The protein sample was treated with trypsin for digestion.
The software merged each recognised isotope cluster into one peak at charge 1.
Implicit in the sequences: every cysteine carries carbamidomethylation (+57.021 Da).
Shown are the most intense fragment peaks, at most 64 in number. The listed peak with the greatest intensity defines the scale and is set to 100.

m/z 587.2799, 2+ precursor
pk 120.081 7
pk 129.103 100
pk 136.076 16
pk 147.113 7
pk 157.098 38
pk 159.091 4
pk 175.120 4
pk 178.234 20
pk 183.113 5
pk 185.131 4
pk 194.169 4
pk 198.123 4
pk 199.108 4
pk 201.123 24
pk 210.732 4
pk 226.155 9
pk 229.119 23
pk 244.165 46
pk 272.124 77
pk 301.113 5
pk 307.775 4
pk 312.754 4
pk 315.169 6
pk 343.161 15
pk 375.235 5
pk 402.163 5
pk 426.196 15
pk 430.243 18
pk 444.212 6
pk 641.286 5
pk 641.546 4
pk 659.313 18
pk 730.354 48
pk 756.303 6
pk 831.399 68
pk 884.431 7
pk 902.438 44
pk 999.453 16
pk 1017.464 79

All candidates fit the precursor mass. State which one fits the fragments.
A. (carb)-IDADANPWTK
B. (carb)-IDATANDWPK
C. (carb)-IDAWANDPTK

(B)

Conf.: 90%
Peak annotations:
- 129.103: a1
- 147.113: y1
- 157.098: b1
- 159.091: imm. W
- 226.155: y2-18
- 244.165: y2
- 272.124: b2
- 301.113: int(AND)
- 315.169: a3
- 343.161: b3
- 402.163: int(TAND)
- 426.196: b4-18
- 430.243: y3
- 444.212: b4
- 659.313: y5
- 730.354: y6
- 831.399: y7
- 884.431: y8-18
- 902.438: y8
- 999.453: y9-18
- 1017.464: y9